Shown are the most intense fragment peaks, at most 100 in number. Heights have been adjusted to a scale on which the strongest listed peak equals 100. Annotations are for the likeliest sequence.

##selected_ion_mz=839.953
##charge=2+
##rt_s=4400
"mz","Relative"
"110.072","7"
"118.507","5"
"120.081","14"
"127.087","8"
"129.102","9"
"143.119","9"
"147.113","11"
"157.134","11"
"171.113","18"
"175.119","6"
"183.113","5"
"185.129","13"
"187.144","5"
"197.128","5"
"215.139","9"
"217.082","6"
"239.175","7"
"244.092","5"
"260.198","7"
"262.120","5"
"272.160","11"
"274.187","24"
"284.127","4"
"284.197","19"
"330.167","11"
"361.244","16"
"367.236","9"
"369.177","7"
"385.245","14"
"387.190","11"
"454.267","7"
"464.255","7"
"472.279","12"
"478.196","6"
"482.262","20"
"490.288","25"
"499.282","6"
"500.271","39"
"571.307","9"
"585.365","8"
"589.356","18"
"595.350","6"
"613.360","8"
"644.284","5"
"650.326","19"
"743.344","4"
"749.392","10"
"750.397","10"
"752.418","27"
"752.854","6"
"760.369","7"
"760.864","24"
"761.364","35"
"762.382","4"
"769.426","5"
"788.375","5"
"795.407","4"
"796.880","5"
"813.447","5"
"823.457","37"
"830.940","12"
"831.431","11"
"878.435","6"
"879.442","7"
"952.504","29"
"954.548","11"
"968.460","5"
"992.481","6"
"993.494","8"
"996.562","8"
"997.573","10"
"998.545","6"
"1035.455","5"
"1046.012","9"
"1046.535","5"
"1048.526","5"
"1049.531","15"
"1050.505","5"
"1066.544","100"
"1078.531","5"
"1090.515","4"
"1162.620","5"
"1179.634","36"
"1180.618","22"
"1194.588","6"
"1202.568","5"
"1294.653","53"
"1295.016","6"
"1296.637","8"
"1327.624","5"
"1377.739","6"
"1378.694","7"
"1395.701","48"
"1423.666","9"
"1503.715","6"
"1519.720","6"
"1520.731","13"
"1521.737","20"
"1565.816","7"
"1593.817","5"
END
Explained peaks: 147.113 (y(1) +K), 260.198 (y(2) +L), 361.244 (y(3) +T), 490.288 (y(4) +E), 589.356 (y(5) +V), 752.418 (y(6) +Y), 823.457 (y(7) +A), 952.504 (y(8) +E), 1066.544 (y(9) +N), 1179.634 (y(10) +I), 1294.653 (y(11) +D), 1395.701 (y(12) +T), 1565.816 (y(14) +GL), 171.113 (b(2) +LG), 284.197 (b(3) +L), 385.245 (b(4) +T), 500.271 (b(5) +D), 613.360 (b(6) +I), 129.102 (y(1)-H2O), 472.279 (y(4)-H2O), 1048.526 (y(9)-H2O), 367.236 (b(4)-H2O), 482.262 (b(5)-H2O), 595.350 (b(6)-H2O), 143.119 (a(2)), 585.365 (a(6)), 830.940 (precursor-H2O++), 831.431 (precursor-NH3++), 187.144 (internal-LT-CO), 197.128 (internal-LT-H2O), 215.139 (internal-LT), 217.082 (internal-TD), 244.092 (internal-NE), 272.160 (internal-GLT), 330.167 (internal-LTD), 387.190 (internal-GLTD), 478.196 (internal-NEAY)
Peptide candidates:
1. LGLTDINEAYVETLK - firm
Intensity explained: 56%
Species: Homo sapiens
Order not shown by the fragments: none

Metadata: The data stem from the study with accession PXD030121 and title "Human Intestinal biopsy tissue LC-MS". Species of origin: Homo sapiens. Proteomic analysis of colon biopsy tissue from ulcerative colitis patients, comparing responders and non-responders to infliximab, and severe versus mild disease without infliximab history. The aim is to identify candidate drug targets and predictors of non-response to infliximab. The sample: material: colon biopsy tissue; clinical group: severe ulcerative colitis; treatment: none (no infliximab history). Digest: trypsin. For these measurements the instrument was Orbitrap Exploris 480 and fragmentation was done by HCD.